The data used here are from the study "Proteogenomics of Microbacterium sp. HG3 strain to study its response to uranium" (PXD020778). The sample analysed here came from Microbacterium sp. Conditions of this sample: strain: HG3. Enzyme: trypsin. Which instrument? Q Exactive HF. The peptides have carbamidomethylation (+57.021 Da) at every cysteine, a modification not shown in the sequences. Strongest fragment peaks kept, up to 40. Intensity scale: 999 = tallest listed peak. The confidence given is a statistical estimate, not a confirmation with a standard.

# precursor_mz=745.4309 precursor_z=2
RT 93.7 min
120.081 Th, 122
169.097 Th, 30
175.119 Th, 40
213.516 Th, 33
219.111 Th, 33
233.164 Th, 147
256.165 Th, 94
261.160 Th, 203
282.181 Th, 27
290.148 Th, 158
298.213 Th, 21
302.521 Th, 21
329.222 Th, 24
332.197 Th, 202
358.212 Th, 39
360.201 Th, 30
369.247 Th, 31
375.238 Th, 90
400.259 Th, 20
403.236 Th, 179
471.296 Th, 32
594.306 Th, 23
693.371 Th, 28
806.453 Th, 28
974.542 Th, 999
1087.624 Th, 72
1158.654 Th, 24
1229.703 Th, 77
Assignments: y1 +R at 175.119, y3 +GQ at 360.201, y5 +AY at 594.306, y6 +V at 693.371, y7 +I at 806.453, y9 +PA at 974.542, y10 +L at 1087.624, y11 +A at 1158.654, y12 +A at 1229.703, b2 +LF at 261.160, b3 +A at 332.197, b4 +A at 403.236, a2 at 233.164, a4 at 375.238, int(PA) at 169.097, int(FA) at 219.111, int(AAL) at 256.165, int(ALP) at 282.181, int(FAA) at 290.148, imm. F at 120.081
Match: LFAALPAIVAYGQR (0.99)
Elemental formula: C71H112N18O17; Bonds covered: 9 of 13